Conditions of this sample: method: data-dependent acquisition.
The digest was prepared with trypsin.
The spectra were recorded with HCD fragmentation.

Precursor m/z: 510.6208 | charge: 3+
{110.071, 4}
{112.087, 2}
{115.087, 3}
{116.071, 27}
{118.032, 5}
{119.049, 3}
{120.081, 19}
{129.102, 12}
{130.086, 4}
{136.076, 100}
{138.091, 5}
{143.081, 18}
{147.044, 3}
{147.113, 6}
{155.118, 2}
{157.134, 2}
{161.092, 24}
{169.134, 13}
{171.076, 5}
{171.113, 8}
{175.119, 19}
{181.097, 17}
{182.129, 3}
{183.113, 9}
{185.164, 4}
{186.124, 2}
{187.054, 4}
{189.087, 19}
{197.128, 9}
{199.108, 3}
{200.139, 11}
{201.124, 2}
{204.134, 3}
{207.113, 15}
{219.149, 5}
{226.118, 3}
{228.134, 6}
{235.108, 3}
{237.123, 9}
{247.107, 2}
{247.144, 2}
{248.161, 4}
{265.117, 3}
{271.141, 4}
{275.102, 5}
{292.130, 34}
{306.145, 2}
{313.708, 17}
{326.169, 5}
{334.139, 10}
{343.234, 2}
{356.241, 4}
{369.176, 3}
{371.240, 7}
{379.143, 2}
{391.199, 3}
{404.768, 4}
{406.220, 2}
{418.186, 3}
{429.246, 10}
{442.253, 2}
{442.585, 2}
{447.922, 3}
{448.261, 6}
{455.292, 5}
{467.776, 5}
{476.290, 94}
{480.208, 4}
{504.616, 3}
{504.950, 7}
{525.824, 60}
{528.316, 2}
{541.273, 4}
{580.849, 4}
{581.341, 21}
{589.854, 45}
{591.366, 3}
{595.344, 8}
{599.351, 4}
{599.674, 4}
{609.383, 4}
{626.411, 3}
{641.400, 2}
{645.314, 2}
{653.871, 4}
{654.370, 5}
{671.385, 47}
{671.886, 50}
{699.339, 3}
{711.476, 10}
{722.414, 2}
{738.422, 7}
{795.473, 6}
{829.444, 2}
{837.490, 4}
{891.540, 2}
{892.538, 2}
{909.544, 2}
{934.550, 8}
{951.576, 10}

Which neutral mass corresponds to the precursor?
Subtract 1.00728 from the m/z and multiply the result by 3: 1528.841 Da.

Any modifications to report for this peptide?
No, nothing to report.

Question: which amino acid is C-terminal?
R = arginine.

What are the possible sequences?
- STYQVPVEVRPVR, probability 99%

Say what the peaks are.
175.119 -> y1 | 371.240 -> y3 | 186.124 -> y3²⁺ | 626.411 -> y5 | 313.708 -> y5²⁺ | 951.576 -> y8 | 476.290 -> y8²⁺ | 525.824 -> y9²⁺ | 589.854 -> y10²⁺ | 671.385 -> y11²⁺ | 447.922 -> y11³⁺ | 189.087 -> b2 | 480.208 -> b4 | 609.383 -> y5-NH3 | 738.422 -> y6-NH3 | 837.490 -> y7-NH3 | 934.550 -> y8-NH3 | 467.776 -> y8-NH3²⁺ | 580.849 -> y10-H2O²⁺ | 581.341 -> y10-NH3²⁺ | 171.076 -> b2-H2O | 334.139 -> b3-H2O | 161.092 -> a2 | 504.616 -> parent-H2O³⁺ | 169.134 -> int(VP-CO) | 197.128 -> int(VP) | 200.139 -> int(QV-CO) | 228.134 -> int(QV) | 237.123 -> int(TY-CO) | 247.107 -> int(TY-H2O) | 265.117 -> int(TY) | 292.130 -> int(YQ) | 326.169 -> int(PVE) | 391.199 -> int(YQV) | 112.087 -> immonium R-NH3 | 136.076 -> immonium Y | 671.886 -> y11²⁺ 13C